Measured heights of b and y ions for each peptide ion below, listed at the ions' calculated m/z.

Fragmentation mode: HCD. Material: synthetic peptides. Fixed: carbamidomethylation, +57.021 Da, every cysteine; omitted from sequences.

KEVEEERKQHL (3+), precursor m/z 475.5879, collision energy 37
132.102 [215] "y1";
258.145 [127] "b2";
269.161 [1000] "y2";
405.733 [177] "y6^2+";
470.254 [304] "y7^2+";
534.775 [342] "y8^2+";
584.309 [734] "y9^2+";
648.831 [848] "y10^2+";
681.415 [152] "y5";
810.458 [228] "y6";
900.442 [304] "b7";
939.501 [342] "y7";
1068.543 [570] "y8"

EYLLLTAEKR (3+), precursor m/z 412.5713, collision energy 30
152.111 [40] "y2^2+";
175.119 [750] "y1";
216.632 [70] "y3^2+";
252.150 [80] "y4^2+";
293.113 [50] "b2";
302.674 [440] "y5^2+";
303.214 [1000] "y2";
359.216 [680] "y6^2+";
406.197 [30] "b3";
415.758 [480] "y7^2+";
432.257 [600] "y3";
472.300 [180] "y8^2+";
503.294 [430] "y4";
531.297 [40] "b9^2+";
553.832 [240] "y9^2+";
604.341 [1000] "y5";
717.425 [450] "y6";
830.509 [70] "y7"

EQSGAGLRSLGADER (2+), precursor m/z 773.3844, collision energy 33
175.119 [273] "y1";
304.162 [1000] "y2";
547.247 [30] "y5";
660.331 [30] "y6";
708.863 [91] "y14^2+";
747.363 [61] "y7";
886.438 [61] "b9";
1056.543 [91] "b11";
1242.607 [697] "b13";
1371.650 [61] "b14"

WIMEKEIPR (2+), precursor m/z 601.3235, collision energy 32
175.119 [40] "y1";
272.172 [1000] "y2";
300.171 [250] "b2";
321.700 [40] "y5^2+";
385.256 [120] "y3";
386.222 [20] "y6^2+";
431.211 [30] "b3";
451.742 [290] "y7^2+";
508.284 [170] "y8^2+";
514.298 [180] "y4";
560.254 [20] "b4";
642.393 [230] "y5";
771.436 [240] "y6";
817.391 [20] "b6";
902.476 [840] "y7";
1015.560 [100] "y8"

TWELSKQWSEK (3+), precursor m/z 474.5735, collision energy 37
147.113 [1000] "y1";
276.155 [300] "y2";
288.134 [910] "b2";
363.187 [960] "y3";
403.214 [130] "y6^2+";
417.177 [140] "b3";
446.730 [380] "y7^2+";
503.272 [250] "y8^2+";
530.267 [150] "b8^2+";
549.267 [980] "y4";
567.793 [160] "y9^2+";
617.293 [80] "b5";
660.833 [30] "y10^2+";
677.325 [620] "y5";
805.420 [290] "y6";
892.452 [750] "y7";
1005.536 [190] "y8";
1134.579 [70] "y9"

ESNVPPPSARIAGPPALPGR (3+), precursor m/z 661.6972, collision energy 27
331.125 [100] "b3";
430.193 [50] "b4";
680.396 [30] "y14^2+";
728.923 [100] "y15^2+";
777.449 [1000] "y16^2+";
826.983 [20] "y17^2+";
884.005 [10] "y18^2+"

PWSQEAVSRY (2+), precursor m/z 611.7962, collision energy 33
182.081 [20] "y1";
284.139 [410] "b2";
338.182 [20] "y2";
371.171 [80] "b3";
425.214 [100] "y3";
499.230 [20] "b4";
521.259 [30] "b9^2+";
524.283 [90] "y4";
595.320 [210] "y5";
628.273 [20] "b5";
699.310 [20] "b6";
724.362 [190] "y6";
852.421 [180] "y7";
939.453 [1000] "y8";
1125.532 [230] "y9"